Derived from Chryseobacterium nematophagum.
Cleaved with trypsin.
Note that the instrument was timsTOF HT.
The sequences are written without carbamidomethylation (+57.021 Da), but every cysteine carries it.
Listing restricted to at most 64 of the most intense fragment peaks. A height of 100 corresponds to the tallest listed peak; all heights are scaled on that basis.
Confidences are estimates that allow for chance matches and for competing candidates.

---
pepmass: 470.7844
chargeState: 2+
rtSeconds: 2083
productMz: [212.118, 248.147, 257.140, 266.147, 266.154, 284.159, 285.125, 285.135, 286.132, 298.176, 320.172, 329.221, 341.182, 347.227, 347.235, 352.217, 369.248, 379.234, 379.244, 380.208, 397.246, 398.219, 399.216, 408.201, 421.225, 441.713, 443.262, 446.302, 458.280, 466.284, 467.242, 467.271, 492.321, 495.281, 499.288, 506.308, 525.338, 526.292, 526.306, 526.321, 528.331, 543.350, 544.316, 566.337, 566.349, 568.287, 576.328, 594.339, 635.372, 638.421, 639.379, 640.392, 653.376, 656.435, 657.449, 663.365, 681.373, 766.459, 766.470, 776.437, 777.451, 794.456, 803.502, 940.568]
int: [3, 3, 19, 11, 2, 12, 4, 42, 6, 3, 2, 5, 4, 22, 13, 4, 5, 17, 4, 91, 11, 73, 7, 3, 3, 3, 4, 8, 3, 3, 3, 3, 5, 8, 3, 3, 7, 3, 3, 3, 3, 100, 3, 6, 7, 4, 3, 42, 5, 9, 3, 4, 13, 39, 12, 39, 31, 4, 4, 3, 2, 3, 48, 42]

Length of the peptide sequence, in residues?
8 residues in total.

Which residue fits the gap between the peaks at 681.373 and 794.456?
Observed difference: 113.083. Matching residue: leucine or isoleucine (L/I). Residue mass: 113.084.

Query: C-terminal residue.
Lysine (K)

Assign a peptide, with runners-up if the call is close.
HFLPVSLK (99%)

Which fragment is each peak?
347.227 -> y3, 543.350 -> y5, 656.435 -> y6, 803.502 -> y7, 285.135 -> b2, 398.219 -> b3, 594.339 -> b5, 681.373 -> b6, 794.456 -> b7, 329.221 -> y3-H2O, 525.338 -> y5-H2O, 526.321 -> y5-NH3, 638.421 -> y6-H2O, 380.208 -> b3-H2O, 576.328 -> b5-H2O, 663.365 -> b6-H2O, 257.140 -> a2, 566.349 -> a5, 653.376 -> a6, 766.459 -> a7, 940.568 -> prec, 284.159 -> internal PVS, 397.246 -> internal LPVS